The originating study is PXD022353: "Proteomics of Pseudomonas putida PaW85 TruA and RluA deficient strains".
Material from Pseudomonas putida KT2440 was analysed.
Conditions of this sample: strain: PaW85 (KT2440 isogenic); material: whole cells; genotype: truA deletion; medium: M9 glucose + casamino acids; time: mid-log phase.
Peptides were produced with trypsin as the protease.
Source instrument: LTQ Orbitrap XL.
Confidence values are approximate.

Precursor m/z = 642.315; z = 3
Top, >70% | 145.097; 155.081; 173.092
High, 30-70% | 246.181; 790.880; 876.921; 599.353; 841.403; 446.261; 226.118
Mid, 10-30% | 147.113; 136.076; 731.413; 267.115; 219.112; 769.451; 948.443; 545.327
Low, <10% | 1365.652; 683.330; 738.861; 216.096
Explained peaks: 147.113 -> y1 | 246.181 -> y2 | 446.261 -> y4 | 545.327 -> y5 | 731.413 -> y6 | 1365.652 -> y11 | 683.330 -> y11^2 | 790.880 -> y13^2 | 841.403 -> y14^2 | 876.921 -> y15^2 | 173.092 -> b2 | 738.861 -> y12-NH3^2 | 155.081 -> b2-H2O | 226.118 -> b3-H2O | 145.097 -> a2 | 216.096 -> internal SQ
Proposed peptide: ATATSQEDFDKWVAEVK
Probability: 0.99
Modified residues: none
Intensity explained: 83%
Bonds covered: 9 of 16
Observed mass: 1923.923 Da
Residues whose order the peaks leave open: A1-T2, S5-Q6, E7-K11, A14-E15